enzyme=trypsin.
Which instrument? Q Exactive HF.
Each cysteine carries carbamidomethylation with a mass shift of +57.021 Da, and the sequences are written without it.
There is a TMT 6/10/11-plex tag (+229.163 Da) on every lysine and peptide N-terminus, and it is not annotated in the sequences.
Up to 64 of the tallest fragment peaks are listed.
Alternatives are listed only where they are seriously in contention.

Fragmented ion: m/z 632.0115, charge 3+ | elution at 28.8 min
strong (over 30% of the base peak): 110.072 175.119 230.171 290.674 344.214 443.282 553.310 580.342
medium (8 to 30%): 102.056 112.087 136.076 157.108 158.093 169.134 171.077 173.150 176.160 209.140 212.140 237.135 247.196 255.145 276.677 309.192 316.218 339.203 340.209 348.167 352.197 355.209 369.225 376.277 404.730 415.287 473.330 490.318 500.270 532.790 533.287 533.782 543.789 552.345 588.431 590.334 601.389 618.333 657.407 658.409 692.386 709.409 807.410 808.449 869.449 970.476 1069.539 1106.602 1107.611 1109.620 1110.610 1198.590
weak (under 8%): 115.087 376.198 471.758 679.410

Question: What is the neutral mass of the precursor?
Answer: In daltons, 1893.013, from (m/z − 1.00728) × 3.

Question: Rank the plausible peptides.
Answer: NVHVEVYDRPSPPR, 99%

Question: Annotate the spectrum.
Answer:
| m/z | ion |
|---|---|
| 102.056 | E immonium |
| 110.072 | H immonium |
| 112.087 | R-NH3 immonium |
| 136.076 | Y immonium |
| 157.108 | y1-H2O |
| 158.093 | y1-NH3 |
| 175.119 | y1 |
| 209.140 | VH-CO internal |
| 230.171 | whole tag |
| 237.135 | VH internal |
| 255.145 | y2-NH3 |
| 290.674 | b3++ |
| 316.218 | a1 |
| 340.209 | b4++ |
| 344.214 | b1 |
| 352.197 | y3-NH3 |
| 355.209 | y6++ |
| 369.225 | y3 |
| 404.730 | b5++ |
| 415.287 | a2 |
| 443.282 | b2 |
| 543.789 | y9++ |
| 552.345 | a3 |
| 553.310 | y5 |
| 580.342 | b3 |
| 679.410 | b4 |
| 692.386 | y6-NH3 |
| 709.409 | y6 |
| 807.410 | y7-NH3 |
| 808.449 | b5 |
| 970.476 | y8-NH3 |
| 1069.539 | y9-NH3 |
| 1198.590 | y10-NH3 |